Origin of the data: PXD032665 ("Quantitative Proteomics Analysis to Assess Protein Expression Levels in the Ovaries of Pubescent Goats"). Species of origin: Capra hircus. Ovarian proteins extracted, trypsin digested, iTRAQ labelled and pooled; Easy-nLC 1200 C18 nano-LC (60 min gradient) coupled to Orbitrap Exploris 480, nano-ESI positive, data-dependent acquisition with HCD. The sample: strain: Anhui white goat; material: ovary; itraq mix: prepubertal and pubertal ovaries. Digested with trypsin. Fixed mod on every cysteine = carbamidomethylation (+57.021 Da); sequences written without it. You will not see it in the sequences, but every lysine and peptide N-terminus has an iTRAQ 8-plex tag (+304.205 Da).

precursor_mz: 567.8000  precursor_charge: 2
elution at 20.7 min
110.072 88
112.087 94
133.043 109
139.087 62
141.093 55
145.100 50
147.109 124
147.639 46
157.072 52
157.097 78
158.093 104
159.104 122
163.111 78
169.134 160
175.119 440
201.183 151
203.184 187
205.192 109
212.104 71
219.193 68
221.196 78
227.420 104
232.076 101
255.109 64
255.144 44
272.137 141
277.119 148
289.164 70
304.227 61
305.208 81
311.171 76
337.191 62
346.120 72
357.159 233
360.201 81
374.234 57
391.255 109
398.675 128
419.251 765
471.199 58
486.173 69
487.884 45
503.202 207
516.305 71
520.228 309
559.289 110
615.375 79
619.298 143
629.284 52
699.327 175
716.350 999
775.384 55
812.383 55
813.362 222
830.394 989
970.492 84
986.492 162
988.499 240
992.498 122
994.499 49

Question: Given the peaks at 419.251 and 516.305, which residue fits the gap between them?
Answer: The spacing comes out at 97.054. That corresponds to proline (P), residue mass 97.053.

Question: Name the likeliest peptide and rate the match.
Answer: NPVCANR 0.99

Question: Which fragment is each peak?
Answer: 112.087 imm R-NH3, 133.043 imm C(cam), 158.093 y1-NH3, 175.119 y1, 232.076 internal-CA, 272.137 y2-NH3, 289.164 y2, 346.120 internal-CAN, 357.159 internal-PVC, 360.201 y3, 391.255 a1, 419.251 b1, 503.202 y4-NH3, 516.305 b2, 520.228 y4, 559.289 prec-NH3(2+), 615.375 b3, 619.298 y5, 699.327 y6-NH3, 716.350 y6

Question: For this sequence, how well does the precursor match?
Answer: The mass error is -5.6 ppm, as the calculated m/z is 567.8032.

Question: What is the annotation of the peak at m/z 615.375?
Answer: m/z 615.375 is labelled b3, which refers to the first 3 residues (NPV), charge 1+.

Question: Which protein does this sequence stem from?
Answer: DNA replication licensing factor MCM6 (A0A8C2NDS4), residues 182 to 188; number of other genes with the same peptide: 4.

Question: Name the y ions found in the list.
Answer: y1, y2, y3, y4, y5 and y6.